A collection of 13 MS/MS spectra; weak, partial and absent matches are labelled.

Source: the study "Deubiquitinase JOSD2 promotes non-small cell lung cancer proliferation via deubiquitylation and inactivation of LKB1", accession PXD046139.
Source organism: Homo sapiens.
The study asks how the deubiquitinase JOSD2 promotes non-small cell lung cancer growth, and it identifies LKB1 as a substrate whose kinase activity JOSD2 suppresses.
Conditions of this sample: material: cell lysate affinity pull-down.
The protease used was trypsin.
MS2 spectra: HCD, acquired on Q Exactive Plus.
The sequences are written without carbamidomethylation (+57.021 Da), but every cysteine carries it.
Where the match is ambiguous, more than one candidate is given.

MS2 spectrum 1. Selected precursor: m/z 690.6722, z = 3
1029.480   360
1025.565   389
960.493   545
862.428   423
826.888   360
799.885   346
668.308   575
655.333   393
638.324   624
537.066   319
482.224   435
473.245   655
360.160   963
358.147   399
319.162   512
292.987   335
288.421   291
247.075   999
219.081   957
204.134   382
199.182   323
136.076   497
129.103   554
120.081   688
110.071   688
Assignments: y2 (204.134), y3 (319.162), y4 (482.224), b2 (247.075), b3 (360.160), b4 (473.245), y1-H2O (129.103), a2 (219.081), imm(Y) (136.076)
Best hit: DMIILPEMVGSM(+15.99)VGVYN(+0.98)GK (0.55); DMIILPEM(+15.99)VGSMVGVYN(+0.98)GK (0.35)
Source protein: Small ribosomal subunit protein uS19 (RPS15, P62841)

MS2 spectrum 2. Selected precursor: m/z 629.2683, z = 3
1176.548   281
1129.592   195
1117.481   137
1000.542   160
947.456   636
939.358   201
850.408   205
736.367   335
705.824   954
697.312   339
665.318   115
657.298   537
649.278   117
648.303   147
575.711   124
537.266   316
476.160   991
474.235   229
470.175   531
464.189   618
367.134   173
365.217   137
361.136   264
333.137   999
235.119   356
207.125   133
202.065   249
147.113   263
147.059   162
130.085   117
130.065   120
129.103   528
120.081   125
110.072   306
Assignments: y1 (147.113), y3 (365.217), y5 (537.266), y6 (665.318), y7 (736.367), y8 (850.408), y9 (947.456), y9^2 (474.235), y11 (1176.548), y12^2 (657.298), y13^2 (705.824), b2 (361.136), b3 (476.160), b7 (939.358), b7^2 (470.175), b9^2 (575.711), y1-H2O (129.103), y1-NH3 (130.085), y6-NH3 (648.303), y13-NH3^2 (697.312), a1 (147.059), a2 (333.137), PH-CO internal (207.125), PH internal (235.119), HND internal (367.134), DPHN internal (464.189), imm(H) (110.072), imm(F) (120.081)
Best hit: (+43.01)-MWDPHNDPNAQGDAFK (0.85)
Molecular formula: C81H112N24O27S
Calculated mass: 1884.7849 Da
Explained intensity: 91%
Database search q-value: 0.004
Source protein: U1 small nuclear ribonucleoprotein 70 kDa (SNRNP70, P08621)

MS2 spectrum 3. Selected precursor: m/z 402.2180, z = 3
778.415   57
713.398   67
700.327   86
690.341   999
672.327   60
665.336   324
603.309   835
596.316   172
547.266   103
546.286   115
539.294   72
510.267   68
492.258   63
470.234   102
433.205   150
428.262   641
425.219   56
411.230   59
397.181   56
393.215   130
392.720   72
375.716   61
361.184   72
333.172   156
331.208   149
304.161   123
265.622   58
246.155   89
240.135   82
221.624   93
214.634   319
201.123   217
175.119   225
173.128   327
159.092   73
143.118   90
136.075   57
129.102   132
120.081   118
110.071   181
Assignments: y1 (175.119), y4^2 (221.624), y5 (539.294), y6 (596.316), b4 (397.181), b5 (510.267), y4-NH3 (425.219), b5-H2O (492.258), imm(H) (110.071)
Best hit: SAHTLVGPT(-18.01)PSR (0.20); SAHTLVGPTPS(-18.01)R (0.15)

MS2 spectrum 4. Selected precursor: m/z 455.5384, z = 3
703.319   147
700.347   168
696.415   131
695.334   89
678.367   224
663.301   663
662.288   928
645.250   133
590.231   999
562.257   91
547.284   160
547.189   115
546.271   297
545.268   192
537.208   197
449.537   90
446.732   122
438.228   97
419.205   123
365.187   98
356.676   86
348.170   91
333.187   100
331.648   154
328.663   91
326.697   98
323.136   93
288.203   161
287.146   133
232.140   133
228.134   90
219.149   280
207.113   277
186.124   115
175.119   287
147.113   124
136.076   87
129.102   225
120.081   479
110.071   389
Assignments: none
Best hit: none found

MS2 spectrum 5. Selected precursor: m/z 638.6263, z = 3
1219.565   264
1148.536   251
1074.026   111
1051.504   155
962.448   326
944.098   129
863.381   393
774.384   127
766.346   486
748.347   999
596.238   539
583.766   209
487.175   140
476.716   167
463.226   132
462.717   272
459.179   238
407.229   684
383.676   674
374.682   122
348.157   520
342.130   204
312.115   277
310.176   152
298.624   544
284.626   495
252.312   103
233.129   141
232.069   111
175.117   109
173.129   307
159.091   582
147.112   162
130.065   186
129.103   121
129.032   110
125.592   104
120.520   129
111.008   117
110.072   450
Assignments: y1 (147.112), y2 (310.176), y3 (407.229), y6 (748.347), y6^2 (374.682), y7 (863.381), y8 (962.448), y9 (1148.536), y10 (1219.565), b2 (312.115), b3 (459.179), b4 (596.238), b4^2 (298.624), b5^2 (348.157), b6 (766.346), b6^2 (383.676), b7^2 (476.716), b8 (1051.504), b9^2 (583.766), y1-H2O (129.103), DPE internal (342.130), imm(H) (110.072), imm(W) (159.091)
Best hit: (+43.01)-HMFHVAWVDPEDPYK (0.80)

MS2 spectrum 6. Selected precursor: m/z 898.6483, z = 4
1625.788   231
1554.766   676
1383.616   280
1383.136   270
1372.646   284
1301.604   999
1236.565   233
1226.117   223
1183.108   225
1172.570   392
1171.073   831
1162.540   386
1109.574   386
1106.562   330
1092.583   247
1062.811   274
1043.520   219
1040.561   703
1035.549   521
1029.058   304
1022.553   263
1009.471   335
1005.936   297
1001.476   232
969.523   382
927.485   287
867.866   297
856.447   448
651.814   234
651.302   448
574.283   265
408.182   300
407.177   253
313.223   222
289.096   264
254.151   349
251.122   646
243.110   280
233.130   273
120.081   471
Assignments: y14^2 (867.866), y16^2 (1005.936), y19^2 (1162.540), y22^2 (1383.136), b3 (407.177), b22-NH3^2 (1383.616), a2 (251.122), imm(F) (120.081)
Best hit: MFQCPYFFFDVVYIHN(+0.98)GTEEKEEEMSWK (0.45)

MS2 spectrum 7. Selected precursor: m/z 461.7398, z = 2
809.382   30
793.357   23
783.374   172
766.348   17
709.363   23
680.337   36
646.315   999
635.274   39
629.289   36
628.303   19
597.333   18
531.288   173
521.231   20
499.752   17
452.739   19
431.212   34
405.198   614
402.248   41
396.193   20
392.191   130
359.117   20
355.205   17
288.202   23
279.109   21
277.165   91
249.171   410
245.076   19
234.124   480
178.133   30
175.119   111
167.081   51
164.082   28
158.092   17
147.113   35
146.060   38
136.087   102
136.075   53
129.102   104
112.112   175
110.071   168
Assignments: y1 (175.119), y2 (288.202), y3 (402.248), y4 (531.288), y5 (646.315), y6 (783.374), b2 (277.165), b3 (392.191), b4 (521.231), b5 (635.274), y1-NH3 (158.092), y5-H2O (628.303), y5-NH3 (629.289), y6-NH3 (766.348), a1 (112.112), a2 (249.171), prec-H2O^2 (452.739), DE internal (245.076), DEN internal (359.117), imm(H) (110.071)
Best hit: (+26.02)-IHDENLR (0.75)

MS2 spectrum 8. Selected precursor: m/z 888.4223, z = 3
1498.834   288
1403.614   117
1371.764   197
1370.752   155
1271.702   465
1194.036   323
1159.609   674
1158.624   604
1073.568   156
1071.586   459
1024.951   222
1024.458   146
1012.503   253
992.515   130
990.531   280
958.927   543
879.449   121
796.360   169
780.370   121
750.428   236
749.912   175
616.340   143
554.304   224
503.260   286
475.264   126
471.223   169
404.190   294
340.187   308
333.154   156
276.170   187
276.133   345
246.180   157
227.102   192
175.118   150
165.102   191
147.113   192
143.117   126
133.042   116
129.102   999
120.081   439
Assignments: y1 (175.118), y4 (554.304), y8 (1012.503), y16^2 (958.927), y20^2 (1194.036), y20^3 (796.360), b2 (276.170), y6-H2O (750.428), b8-NH3^2 (471.223), PEI internal (340.187), imm(F) (120.081)
Best hit: FKPEIMPDDSVDEFDETIHLER selected as M+1 (0.90)
Molecular formula: C117H176N28O41S
Calculated mass: 2661.2268 Da
Explained intensity: 28%
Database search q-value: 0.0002
Source protein: Protein fantom (RPGRIP1L, Q68CZ1)

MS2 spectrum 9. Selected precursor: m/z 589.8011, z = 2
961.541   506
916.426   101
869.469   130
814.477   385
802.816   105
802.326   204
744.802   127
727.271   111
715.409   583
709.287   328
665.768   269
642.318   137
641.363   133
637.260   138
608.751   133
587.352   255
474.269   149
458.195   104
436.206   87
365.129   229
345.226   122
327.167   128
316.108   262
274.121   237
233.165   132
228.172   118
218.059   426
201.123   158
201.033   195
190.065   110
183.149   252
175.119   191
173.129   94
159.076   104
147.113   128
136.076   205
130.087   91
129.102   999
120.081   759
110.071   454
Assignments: y1 (175.119), y3 (345.226), y4 (474.269), y5 (587.352), y6 (715.409), y7 (814.477), y8 (961.541), b2 (218.059), b3 (365.129), a2 (190.065), imm(F) (120.081)
Best hit: GCFVQLEGLR (0.99)
Molecular formula: C51H83N15O15S
Calculated mass: 1177.5914 Da
Explained intensity: 40%
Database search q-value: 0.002
Source protein: ATP-dependent RNA helicase DHX8 (DHX8, Q14562)

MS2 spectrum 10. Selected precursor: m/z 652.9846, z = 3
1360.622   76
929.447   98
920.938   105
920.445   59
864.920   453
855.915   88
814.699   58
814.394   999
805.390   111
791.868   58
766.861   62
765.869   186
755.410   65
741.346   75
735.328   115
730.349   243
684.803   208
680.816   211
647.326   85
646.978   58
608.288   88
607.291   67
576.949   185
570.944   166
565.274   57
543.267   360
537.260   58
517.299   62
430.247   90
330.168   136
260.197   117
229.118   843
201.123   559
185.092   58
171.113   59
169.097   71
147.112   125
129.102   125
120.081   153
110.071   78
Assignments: y1 (147.112), y2 (260.197), y4 (517.299), y6 (755.410), y11 (1360.622), y11^2 (680.816), y12^2 (730.349), y13^2 (765.869), y14^2 (814.394), y14^3 (543.267), y15^2 (864.920), y15^3 (576.949), y16^2 (929.447), b2 (229.118), b3 (330.168), y1-H2O (129.102), y14-H2O^2 (805.390), y15-H2O^2 (855.915), y16-H2O^2 (920.445), y16-NH3^2 (920.938), a2 (201.123), prec-H2O^3 (646.978), PA internal (169.097), AV internal (171.113), imm(H) (110.071)
Best hit: VETPAVSHDEHTHQEIK (0.99)
Molecular formula: C83H129N25O30
Calculated mass: 1955.9337 Da
Explained intensity: 80%
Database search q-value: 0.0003
Source protein: Lipoamide acyltransferase component of branched-chain alpha-keto acid dehydrogenase complex, mitochondrial (DBT, P11182)

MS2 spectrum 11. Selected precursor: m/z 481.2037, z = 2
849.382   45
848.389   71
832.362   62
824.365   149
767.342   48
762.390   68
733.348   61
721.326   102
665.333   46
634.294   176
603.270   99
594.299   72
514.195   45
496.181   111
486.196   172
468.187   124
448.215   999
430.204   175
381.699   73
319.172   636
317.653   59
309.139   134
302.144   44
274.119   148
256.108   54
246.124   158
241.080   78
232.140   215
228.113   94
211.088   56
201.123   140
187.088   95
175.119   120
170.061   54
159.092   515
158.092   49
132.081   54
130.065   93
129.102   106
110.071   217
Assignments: y1 (175.119), y2 (232.140), y3 (319.172), y4 (448.215), y5 (634.294), y5^2 (317.653), y6 (721.326), y7 (832.362), b2 (241.080), b4 (514.195), y1-NH3 (158.092), y3-NH3 (302.144), y4-H2O (430.204), y5-NH3^2 (309.139), b4-H2O (496.181), a4 (486.196), SW-CO internal (246.124), SW-H2O internal (256.108), SW internal (274.119), imm(W) (159.092)
Best hit: EE(-18.01)SWESGR (0.55); E(-18.01)ESWESGR (0.35)
Source protein: Putative RNA-binding protein Luc7-like 1 (LUC7L, Q9NQ29)

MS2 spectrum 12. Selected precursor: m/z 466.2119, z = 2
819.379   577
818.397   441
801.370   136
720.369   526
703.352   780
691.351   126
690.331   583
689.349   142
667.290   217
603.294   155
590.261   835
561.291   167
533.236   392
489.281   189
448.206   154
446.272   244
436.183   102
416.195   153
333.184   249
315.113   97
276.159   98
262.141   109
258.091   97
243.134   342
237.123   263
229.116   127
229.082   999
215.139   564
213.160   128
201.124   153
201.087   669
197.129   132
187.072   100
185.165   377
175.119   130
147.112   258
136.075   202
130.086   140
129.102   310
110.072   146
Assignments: y1 (147.112), y2 (276.159), y3 (436.183), y4 (533.236), y5 (590.261), y6 (703.352), b2 (229.082), y1-H2O (129.102), y1-NH3 (130.086), a2 (201.087), GPC internal (315.113)
Best hit: (+26.02)-SDLGPCEK (0.75)

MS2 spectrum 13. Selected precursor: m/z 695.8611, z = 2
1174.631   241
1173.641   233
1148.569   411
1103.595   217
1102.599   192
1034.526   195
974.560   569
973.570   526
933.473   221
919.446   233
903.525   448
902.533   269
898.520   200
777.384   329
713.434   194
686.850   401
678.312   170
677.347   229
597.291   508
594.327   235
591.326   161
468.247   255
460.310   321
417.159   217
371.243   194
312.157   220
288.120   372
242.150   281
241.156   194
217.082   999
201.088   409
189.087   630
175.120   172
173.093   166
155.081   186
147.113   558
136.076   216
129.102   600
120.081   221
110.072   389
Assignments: y1 (147.113), y4 (460.310), y8 (903.525), y9 (974.560), y10 (1103.595), y11 (1174.631), b2 (217.082), b3 (288.120), b4 (417.159), y1-H2O (129.102), a2 (189.087), prec-H2O^2 (686.850)
Best hit: SEAEAN(+0.98)TQVTLVK (0.45); SEAEANTQVTLVK selected as M+1 (0.30); SEAEANTQ(+0.98)VTLVK (0.10)
Source protein: OTU domain-containing protein 3 (OTUD3, Q5T2D3)